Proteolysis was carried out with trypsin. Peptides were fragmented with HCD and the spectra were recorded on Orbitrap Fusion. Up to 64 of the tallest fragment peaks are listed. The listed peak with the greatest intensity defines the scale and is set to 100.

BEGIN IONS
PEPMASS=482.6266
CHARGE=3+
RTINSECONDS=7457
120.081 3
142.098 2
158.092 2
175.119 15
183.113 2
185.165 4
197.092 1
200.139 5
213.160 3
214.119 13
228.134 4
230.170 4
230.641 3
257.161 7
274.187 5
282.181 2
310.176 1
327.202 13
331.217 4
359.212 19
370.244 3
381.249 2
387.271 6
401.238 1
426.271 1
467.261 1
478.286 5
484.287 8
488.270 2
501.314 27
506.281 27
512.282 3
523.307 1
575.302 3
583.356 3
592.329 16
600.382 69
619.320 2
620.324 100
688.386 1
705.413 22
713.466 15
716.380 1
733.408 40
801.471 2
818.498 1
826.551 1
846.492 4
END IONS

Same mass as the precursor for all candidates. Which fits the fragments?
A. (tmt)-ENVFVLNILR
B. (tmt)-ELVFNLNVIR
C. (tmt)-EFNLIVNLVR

C, sequence (tmt)-EFNLIVNLVR. Count of matched b and y ions: 2 for A, 4 for B and 12 for C.

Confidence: 99%
Marked peaks: 175.12 y1; 274.19 y2; 387.27 y3; 501.31 y4; 600.38 y5; 713.47 y6; 826.55 y7; 359.21 b1; 506.28 b2; 620.32 b3; 733.41 b4; 846.49 b5; 158.09 y1-NH3; 257.16 y2-NH3; 370.24 y3-NH3; 484.29 y4-NH3; 583.36 y5-NH3; 488.27 b2-H2O; 716.38 b4-NH3; 331.22 a1; 478.29 a2; 592.33 a3; 705.41 a4; 818.50 a5; 185.17 int IV-CO; 200.14 int NL-CO; 213.16 int IV; 214.12 int VN; 228.13 int NL; 327.20 int IVN; 426.27 int VNLV; 120.08 immonium F; 230.17 tag ion